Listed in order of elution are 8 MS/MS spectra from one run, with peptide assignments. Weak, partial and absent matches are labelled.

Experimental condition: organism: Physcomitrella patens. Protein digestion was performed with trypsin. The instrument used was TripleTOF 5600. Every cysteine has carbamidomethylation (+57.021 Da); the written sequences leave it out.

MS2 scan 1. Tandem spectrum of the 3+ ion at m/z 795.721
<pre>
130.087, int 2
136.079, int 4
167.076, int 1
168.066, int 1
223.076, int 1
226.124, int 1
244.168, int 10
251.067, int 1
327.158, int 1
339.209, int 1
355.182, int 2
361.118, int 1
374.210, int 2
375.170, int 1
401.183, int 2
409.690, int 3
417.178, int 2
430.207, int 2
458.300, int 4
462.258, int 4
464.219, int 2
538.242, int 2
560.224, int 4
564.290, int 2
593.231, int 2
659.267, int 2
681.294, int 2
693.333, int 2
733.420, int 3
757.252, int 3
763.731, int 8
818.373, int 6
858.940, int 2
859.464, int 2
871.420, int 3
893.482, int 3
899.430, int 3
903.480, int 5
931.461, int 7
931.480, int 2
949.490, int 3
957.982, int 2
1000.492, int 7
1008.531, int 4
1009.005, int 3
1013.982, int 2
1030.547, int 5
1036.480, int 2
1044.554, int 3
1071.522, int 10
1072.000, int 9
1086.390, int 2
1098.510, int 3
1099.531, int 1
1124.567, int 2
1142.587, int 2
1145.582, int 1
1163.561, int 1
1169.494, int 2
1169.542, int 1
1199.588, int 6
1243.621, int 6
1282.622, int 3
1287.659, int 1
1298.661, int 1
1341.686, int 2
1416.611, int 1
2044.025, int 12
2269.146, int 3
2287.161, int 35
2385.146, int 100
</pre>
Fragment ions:
2044.025  b19-H3PO4
244.168  y2
1071.522  y10-H3PO4
1000.492  y9-H3PO4
931.461  b8
818.373  b7
1199.588  b11-NH3
1243.621  y12-H3PO4
1044.554  b9
409.690  b7++
893.482  b17-H3PO4++
130.087  y1-NH3
858.940  b16++
957.982  b18-H3PO4++
1142.587  y11-H3PO4
464.219  b4
564.290  b10-H2O++
401.183  b7-NH3++
1145.582  b10
1169.542  y10
1287.659  b12
Peptide call: YSGREPQLLTAATATRS(ph)EEPK
Reliability: 60%
Also possible: YSGREPQLLTAATAT(ph)RSEEPK (20%); YSGREPQLLTAAT(ph)ATRSEEPK (15%)
Same sequence; the site is what is uncertain.

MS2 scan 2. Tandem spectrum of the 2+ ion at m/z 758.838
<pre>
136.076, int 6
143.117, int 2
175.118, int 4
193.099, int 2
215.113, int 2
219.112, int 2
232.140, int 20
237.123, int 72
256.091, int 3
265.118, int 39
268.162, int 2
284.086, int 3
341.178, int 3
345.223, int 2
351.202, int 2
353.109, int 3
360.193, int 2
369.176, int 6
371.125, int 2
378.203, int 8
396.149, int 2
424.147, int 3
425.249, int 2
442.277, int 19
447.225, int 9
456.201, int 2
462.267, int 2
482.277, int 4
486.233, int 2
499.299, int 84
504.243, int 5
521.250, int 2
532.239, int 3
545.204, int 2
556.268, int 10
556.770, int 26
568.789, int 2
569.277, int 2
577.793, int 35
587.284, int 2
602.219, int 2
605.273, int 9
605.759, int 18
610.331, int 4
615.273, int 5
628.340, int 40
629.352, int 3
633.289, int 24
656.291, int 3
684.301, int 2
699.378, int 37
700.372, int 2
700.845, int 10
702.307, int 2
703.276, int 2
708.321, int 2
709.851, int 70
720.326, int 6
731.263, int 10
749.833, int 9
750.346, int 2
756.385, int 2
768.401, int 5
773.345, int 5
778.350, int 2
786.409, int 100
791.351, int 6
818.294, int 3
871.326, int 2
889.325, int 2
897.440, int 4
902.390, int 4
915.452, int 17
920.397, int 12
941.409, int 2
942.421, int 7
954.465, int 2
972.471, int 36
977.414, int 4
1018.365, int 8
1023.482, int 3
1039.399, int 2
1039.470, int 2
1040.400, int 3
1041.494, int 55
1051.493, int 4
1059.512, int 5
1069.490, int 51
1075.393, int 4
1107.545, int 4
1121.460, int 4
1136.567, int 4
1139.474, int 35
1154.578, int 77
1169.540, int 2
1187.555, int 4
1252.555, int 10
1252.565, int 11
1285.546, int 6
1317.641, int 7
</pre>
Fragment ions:
786.409  y8
499.299  y5
1154.578  y12-H3PO4
237.123  a2
709.851  precursor-H3PO4++
1041.494  y11-H3PO4
628.340  y6
265.118  b2
699.378  y7
972.471  y10
577.793  y12-H3PO4++
1139.474  y11
633.289  b6-H3PO4
232.140  y2
442.277  y4
915.452  y9
920.397  b9-H3PO4
731.263  b6
1252.555  y12
447.225  b4-H3PO4
749.833  precursor-H2O++
1018.365  b9
378.203  b3
1317.641  y13-H3PO4
791.351  b8-H3PO4
720.326  b7-H3PO4
1285.546  b12
136.076  immonium Y
504.243  b5-H3PO4
768.401  y8-H2O
897.440  y9-H2O
610.331  y6-H2O
175.118  y1
1187.555  b12-H3PO4
977.414  b10-H3PO4
1121.460  y11-H2O
1075.393  b10
482.277  y5-NH3
818.294  b7
954.465  y10-H2O
360.193  b3-H2O
521.250  y11-H3PO4++
871.326  b8-H2O
708.321  y13++
602.219  b5
215.113  y2-NH3
889.325  b8
425.249  y4-NH3
345.223  y3
545.204  b4
Peptide call: TYLS(ph)GESAEGPIGR
Reliability: 99%
Modified residues: phosphorylation on S4 | Elemental formula: C61H98N17O26P | Theoretical neutral mass: 1515.6607 Da | Share of listed intensity explained: 78% | Residues whose order the peaks leave open: none

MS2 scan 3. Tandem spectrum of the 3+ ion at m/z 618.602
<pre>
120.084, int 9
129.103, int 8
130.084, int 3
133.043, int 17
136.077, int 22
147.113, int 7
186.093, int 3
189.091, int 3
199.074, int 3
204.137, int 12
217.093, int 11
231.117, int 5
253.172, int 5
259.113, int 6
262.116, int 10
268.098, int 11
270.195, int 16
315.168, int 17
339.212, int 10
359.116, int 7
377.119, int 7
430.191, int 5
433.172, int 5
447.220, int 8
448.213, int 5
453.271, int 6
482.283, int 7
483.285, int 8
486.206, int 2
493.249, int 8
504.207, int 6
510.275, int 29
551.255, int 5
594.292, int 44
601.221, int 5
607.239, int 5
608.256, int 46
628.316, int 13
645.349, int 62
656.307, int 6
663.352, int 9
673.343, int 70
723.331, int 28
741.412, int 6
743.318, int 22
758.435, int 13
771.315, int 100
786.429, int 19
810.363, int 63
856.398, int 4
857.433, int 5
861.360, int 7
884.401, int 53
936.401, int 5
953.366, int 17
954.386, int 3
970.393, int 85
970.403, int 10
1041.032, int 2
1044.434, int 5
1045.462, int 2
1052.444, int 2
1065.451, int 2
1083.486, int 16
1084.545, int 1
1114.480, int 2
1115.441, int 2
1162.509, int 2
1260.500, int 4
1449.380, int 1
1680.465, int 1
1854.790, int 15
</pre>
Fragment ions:
771.315  b6
970.393  y8
673.343  b6-H3PO4
810.363  y7
884.401  b7
608.256  b5
594.292  y5
510.275  b5-H3PO4
723.331  y6
136.077  immonium Y
786.429  b7-H3PO4
315.168  y3-H2O
953.366  y8-NH3
133.043  immonium C(cam)
1083.486  y9
270.195  b2
204.137  y2
339.212  b3-H3PO4
262.116  internal FN
129.103  y1-H2O
447.220  y4
147.113  y1
430.191  y4-NH3
1044.434  b8
1260.500  b10
1065.451  y9-H2O
Peptide call: RLS(ph)NGYLCSEFNEGK
Reliability: 99%
Modified residues: phosphorylation on S3 | Elemental formula: C75H117N22O29PS | Theoretical neutral mass: 1852.7815 Da | Share of listed intensity explained: 68% | Residues whose order the peaks leave open: R1-L2, S3-G5, N12-E13

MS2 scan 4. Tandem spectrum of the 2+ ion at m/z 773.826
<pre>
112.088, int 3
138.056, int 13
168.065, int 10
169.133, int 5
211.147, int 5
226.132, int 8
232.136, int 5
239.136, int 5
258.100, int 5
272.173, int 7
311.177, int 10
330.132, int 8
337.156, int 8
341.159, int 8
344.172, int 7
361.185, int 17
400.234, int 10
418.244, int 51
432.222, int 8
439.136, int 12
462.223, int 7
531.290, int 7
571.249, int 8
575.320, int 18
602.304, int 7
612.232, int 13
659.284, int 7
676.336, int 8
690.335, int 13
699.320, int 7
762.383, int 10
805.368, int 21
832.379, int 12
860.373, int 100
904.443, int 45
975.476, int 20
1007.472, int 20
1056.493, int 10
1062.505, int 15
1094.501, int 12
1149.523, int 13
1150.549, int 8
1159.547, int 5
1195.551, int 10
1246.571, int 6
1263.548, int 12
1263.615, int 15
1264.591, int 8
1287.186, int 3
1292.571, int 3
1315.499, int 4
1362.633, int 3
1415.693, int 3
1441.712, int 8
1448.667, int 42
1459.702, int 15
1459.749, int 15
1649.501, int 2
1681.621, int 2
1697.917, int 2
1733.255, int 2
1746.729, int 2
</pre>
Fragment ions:
1007.472  y9
361.185  y3
690.335  y13++
1094.501  y10
1195.551  y11
432.222  y4
531.290  y5
232.136  y2
1315.499  b12
112.088  immonium R-NH3
1362.633  y13-NH3
Peptide call: S(ph)SPTSFEEAVAEGR
Reliability: 60%
Also possible: SS(ph)PTSFEEAVAEGR (30%)
Same sequence; the site is what is uncertain.

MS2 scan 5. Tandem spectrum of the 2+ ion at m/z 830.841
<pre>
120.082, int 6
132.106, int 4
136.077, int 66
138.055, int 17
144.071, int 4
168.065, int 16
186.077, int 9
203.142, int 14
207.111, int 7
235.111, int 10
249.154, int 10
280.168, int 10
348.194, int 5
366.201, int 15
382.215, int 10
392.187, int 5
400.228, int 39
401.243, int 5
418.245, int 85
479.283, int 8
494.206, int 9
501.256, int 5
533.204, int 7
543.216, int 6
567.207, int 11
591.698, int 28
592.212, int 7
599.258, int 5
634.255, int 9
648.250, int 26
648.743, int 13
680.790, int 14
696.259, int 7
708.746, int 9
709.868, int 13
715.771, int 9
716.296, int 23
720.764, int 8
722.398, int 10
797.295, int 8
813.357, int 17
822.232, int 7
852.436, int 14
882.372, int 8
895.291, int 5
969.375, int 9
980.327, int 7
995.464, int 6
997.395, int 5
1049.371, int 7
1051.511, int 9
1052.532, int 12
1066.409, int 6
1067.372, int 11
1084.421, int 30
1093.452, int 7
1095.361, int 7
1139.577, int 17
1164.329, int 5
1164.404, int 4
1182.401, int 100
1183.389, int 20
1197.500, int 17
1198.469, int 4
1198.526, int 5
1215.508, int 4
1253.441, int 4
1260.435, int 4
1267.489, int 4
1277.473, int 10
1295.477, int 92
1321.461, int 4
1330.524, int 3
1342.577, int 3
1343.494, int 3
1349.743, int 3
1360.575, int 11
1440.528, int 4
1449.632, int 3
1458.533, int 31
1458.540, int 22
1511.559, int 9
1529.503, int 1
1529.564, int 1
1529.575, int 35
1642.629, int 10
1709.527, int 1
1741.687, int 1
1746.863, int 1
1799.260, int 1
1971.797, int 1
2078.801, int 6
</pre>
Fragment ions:
1182.401  b11
1295.477  b12
136.077  immonium Y
1529.575  b14
1084.421  b11-H3PO4
591.698  b11++
648.250  b12++
716.296  b14-H3PO4++
1458.540  b13
1197.500  b12-H3PO4
366.201  y3
680.790  b13-H3PO4++
203.142  y2
567.207  b6-H3PO4
1360.575  b13-H3PO4
1067.372  b10
1277.473  b12-H2O
969.375  b10-H3PO4
1511.559  b14-H2O
479.283  y4
720.764  b13-H2O++
797.295  b8-H3PO4
696.259  b7-H3PO4
1049.371  b10-H2O
599.258  b12-H3PO4++
895.291  b8
1164.404  b11-H2O
1267.489  a12
1440.528  b13-H2O
Peptide call: SDSAS(ph)HETTADLYAL
Reliability: 45%
Also possible: S(ph)DSASHETTADLYAL (25%); SDS(ph)ASHETTADLYAL (20%); SDSASHET(ph)TADLYAL (5%)
Same sequence; the site is what is uncertain.

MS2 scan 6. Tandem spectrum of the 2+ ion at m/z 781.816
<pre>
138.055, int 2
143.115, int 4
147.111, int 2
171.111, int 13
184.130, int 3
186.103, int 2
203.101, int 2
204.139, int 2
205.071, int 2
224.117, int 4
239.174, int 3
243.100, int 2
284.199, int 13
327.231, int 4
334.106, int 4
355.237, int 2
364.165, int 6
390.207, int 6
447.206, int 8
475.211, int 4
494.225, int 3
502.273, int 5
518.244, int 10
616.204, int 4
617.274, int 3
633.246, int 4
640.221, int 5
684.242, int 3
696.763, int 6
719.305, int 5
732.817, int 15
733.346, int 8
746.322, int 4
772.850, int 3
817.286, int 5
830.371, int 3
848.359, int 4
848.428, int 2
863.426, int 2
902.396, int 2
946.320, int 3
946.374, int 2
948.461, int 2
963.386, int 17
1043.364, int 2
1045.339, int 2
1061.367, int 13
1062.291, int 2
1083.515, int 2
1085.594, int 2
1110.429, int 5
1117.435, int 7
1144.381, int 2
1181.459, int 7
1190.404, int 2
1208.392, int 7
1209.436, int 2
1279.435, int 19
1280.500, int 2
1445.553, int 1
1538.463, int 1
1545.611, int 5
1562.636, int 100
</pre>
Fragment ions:
1279.435  y11
963.386  y9-H3PO4
732.817  precursor-H3PO4++
284.199  b3
171.111  b2
1061.367  y9
518.244  y5-H3PO4
447.206  y4-H3PO4
1208.392  y10
1181.459  b11-H2O
364.165  y3
696.763  y12++
640.221  y11++
719.305  y7-H3PO4
817.286  y7
1110.429  y10-H3PO4
502.273  b5
616.204  y5
848.359  y8-H3PO4
334.106  internal AM(ox)D
946.320  y8
355.237  b4
147.111  y1
1043.364  y9-H2O
1190.404  y10-H2O
Peptide call: GILAM(ox)DESNAT(ph)CGK
Reliability: 95%
Modified residues: oxidation on M5 and phosphorylation on T11 | Elemental formula: C58H100N17O27PS2 | Theoretical neutral mass: 1561.6154 Da | Share of listed intensity explained: 47% | Residues whose order the peaks leave open: G1-I2, S8-N9, A10-T11, C12-G13

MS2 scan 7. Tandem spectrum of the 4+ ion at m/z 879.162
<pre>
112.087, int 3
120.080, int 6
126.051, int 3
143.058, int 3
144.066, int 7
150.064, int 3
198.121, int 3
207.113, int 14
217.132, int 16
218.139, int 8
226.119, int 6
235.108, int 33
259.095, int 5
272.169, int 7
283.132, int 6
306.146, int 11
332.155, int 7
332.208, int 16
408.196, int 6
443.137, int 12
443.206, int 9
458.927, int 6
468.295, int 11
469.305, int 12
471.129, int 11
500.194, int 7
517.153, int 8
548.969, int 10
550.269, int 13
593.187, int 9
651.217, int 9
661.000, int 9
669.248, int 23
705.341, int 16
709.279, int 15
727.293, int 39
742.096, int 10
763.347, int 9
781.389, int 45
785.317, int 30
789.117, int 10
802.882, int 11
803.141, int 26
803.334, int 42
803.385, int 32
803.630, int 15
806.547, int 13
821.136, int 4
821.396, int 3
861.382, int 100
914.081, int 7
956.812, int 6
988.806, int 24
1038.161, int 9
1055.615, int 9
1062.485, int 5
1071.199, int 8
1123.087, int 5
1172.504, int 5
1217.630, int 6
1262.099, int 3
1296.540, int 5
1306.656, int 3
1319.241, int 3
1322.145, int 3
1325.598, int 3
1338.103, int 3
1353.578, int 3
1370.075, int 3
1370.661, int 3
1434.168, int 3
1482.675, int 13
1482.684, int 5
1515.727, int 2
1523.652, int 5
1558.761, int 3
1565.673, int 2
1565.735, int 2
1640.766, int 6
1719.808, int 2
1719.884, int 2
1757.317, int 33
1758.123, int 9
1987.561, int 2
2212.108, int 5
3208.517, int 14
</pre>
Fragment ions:
1757.317  precursor++
235.108  b2
988.806  y26+++
3208.517  y28
207.113  a2
550.269  b5
802.882  y28++++
468.295  y4
306.146  b3
272.169  y2
1217.630  y10
120.080  immonium F
1523.652  b27++
1482.684  y26++
2212.108  y20
112.087  immonium R-NH3
1434.168  y25++
821.396  y14-H2O++
Peptide call: SFAPFPQGCYFSSAGLHSFAHPM(ox)S(ph)PLKPVPR
Reliability: 50%
Also possible: SFAPFPQGCY(ph)FSSAGLHSFAHPM(ox)SPLKPVPR (30%); none of these (20%)
Same sequence; the site is what is uncertain.

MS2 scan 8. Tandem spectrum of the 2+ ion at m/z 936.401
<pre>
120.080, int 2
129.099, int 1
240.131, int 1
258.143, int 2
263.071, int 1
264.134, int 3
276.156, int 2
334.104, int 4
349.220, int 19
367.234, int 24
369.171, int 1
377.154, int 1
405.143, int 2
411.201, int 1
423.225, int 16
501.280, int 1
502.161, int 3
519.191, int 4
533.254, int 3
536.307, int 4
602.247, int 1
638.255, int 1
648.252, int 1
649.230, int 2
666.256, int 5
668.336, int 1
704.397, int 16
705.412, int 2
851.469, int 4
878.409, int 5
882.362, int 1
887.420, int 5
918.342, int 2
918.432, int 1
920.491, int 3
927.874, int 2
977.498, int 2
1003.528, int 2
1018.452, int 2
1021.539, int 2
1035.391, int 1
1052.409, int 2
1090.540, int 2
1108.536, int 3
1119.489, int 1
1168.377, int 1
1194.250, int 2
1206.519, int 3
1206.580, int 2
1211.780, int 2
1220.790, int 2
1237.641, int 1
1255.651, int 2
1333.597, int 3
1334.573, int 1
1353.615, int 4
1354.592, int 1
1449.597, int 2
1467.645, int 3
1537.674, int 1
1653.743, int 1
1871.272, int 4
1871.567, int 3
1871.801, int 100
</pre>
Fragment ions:
1871.801  precursor
423.225  y3
704.397  y6
666.256  b6
887.420  precursor-H3PO4++
851.469  y7
334.104  b3
519.191  b5
536.307  y4
1353.615  y11
1467.645  y12
502.161  b5-NH3
920.491  y8-H3PO4
405.143  b4
120.080  immonium F
276.156  y2
927.874  precursor-NH3++
1021.539  y9-H3PO4
1255.651  y11-H3PO4
258.143  y2-H2O
1449.597  b13
1018.452  y8
649.230  b6-NH3
1653.743  y14
648.252  b6-H2O
Peptide call: AM(ox)DANFSTS(ph)FPAIFEK
Reliability: 90%
Modified residues: oxidation on M2 and phosphorylation on S9 | Elemental formula: C81H119N18O29PS | Theoretical neutral mass: 1870.7849 Da | Share of listed intensity explained: 63% | Residues whose order the peaks leave open: A1-M2, S7-T8, P11-A12, E15-K16